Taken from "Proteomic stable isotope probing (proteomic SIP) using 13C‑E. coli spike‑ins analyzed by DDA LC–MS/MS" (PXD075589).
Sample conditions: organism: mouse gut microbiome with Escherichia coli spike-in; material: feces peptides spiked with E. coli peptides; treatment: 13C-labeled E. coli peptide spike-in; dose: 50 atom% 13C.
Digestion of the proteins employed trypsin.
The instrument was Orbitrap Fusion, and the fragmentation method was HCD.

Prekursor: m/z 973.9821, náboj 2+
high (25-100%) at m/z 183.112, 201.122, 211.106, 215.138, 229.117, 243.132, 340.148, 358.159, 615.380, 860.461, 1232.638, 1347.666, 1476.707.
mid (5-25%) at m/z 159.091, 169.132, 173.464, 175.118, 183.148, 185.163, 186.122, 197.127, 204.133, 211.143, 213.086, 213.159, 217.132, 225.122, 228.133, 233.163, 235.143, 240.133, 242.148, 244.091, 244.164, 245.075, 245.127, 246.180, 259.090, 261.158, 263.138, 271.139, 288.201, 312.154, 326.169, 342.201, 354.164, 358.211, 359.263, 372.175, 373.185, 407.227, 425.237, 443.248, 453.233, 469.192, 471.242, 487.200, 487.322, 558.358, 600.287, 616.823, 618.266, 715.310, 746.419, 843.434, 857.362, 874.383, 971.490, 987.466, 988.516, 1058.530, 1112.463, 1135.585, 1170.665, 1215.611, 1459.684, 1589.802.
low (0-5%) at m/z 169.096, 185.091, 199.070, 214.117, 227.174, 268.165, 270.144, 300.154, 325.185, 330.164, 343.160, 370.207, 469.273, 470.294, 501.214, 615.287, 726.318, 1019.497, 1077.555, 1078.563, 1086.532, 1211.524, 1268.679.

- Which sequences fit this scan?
  EVELEDPFQNMGAQLVK
Assignment confidence: 99%

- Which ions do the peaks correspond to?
  185.091 = DP-CO internal, 185.163 = LV-CO internal, 201.122 = a2, 211.106 = b2-H2O, 213.086 = DP internal, 213.159 = LV internal, 215.138 = EL-CO internal, 217.132 = PF-CO internal, 225.122 = EL-H2O internal, 229.117 = b2, 242.148 = QL internal, 243.132 = EL internal, 245.075 = ED internal, 245.127 = PF internal, 246.180 = y2, 330.164 = a3, 340.148 = b3-H2O, 342.201 = VEL internal, 354.164 = ELE-H2O internal, 358.159 = b3, 359.263 = y3, 370.207 = GAQL internal, 372.175 = ELE internal, 373.185 = PFQ internal, 443.248 = a4, 453.233 = b4-H2O, 470.294 = y4-NH3, 471.242 = b4, 487.200 = ELED internal, 487.322 = y4, 558.358 = y5, 600.287 = b5, 615.380 = y6, 616.823 = y11^2+, 618.266 = PFQNM internal, 715.310 = b6, 746.419 = y7, 843.434 = y8-NH3, 860.461 = y8, 971.490 = y9-NH3, 988.516 = y9, 1135.585 = y10, 1215.611 = y11-NH3, 1232.638 = y11, 1347.666 = y12, 1459.684 = y13-NH3, 1476.707 = y13, 1589.802 = y14

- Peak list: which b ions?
  b2, b3, b4, b5 and b6.

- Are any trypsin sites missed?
  Missed cleavages: none.